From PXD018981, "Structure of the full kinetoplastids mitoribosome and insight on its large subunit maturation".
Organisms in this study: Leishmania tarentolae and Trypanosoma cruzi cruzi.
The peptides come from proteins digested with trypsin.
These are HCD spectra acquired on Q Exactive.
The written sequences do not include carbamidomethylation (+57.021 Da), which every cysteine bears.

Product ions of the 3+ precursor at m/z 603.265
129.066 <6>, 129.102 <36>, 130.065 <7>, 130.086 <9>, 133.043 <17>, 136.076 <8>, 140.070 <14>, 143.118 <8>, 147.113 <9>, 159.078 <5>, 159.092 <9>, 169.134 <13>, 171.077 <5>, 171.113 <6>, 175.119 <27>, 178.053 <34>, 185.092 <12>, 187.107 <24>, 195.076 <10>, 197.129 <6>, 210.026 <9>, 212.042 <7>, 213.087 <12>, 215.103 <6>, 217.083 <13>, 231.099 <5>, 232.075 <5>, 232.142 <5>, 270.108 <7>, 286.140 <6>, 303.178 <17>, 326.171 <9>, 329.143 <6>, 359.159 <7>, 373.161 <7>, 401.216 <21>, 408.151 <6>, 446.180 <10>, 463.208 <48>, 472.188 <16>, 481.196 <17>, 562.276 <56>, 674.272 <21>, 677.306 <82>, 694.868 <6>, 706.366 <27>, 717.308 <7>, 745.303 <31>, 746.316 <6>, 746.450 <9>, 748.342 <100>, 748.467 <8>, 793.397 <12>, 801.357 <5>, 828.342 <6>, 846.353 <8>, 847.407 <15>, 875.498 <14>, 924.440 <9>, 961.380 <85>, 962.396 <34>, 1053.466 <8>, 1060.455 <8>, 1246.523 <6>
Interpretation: CGDRNAATDVADVCAGR, 0.99
Calculated mass: 1806.7737 Da
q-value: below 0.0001
Protein match: G domain-containing protein (LtaPh_3232400, A0A640KQH9)
Protein positions: 473-489
Protein's organism: Leishmania tarentolae
Peak identities:
- y1, 175.119
- y2, 232.142
- y3, 303.178
- y4, 463.208
- y5, 562.276
- y6, 677.306
- y7, 748.342
- y8, 847.407
- b6, 674.272
- b7, 745.303
- b7++, 373.161
- b8, 846.353
- b9, 961.380
- b9++, 481.196
- b10, 1060.455
- b12, 1246.523
- y4-NH3, 446.180
- b8-H2O, 828.342
- b9-H2O++, 472.188
- a1, 133.043
- a7, 717.308
- int AG, 129.066
- int VA-CO, 143.118
- int VA, 171.113
- int DV-CO, 187.107
- int DV, 215.103
- int TD, 217.083
- int CA, 232.075
- int DVA, 286.140
- int AATD, 359.159
Probably mixed in: ETGSSASGDRDVPVEMSPAHPER, 4+, precursor 603.53. Ions: b2 231.099, y3 401.216, y6 706.366, y7 793.397, y8 924.440